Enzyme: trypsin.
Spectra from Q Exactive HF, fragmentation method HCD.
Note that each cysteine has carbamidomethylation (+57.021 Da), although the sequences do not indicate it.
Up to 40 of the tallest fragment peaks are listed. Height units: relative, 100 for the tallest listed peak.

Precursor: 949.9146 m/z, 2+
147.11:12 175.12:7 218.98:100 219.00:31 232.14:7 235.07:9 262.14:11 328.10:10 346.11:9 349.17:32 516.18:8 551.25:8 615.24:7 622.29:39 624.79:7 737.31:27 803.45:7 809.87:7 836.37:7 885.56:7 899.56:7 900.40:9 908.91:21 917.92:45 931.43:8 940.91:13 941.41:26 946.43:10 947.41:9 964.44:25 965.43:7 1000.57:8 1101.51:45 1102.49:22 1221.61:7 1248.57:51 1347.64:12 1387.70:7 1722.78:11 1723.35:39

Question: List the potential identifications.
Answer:
1. ESM(+15.99)STVFHQVDCLSDK (99%)

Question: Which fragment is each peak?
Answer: 147.11 y1 +K, 262.14 y2 +D, 349.17 y3 +S, 622.29 y5 +CL, 737.31 y6 +D, 964.44 y8 +QV, 1101.51 y9 +H, 551.25 y9^2+, 1248.57 y10 +F, 624.79 y10^2+, 1347.64 y11 +V, 946.43 y8-H2O, 947.41 y8-NH3, 346.11 b3-H2O, 917.92 prec-CH4SO^2+, 940.91 prec-H2O^2+, 941.41 prec-NH3^2+, 235.07 int(SM(+15.99))

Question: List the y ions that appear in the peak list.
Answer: y1, y2, y3, y5, y6, y8, y9, y10 and y11.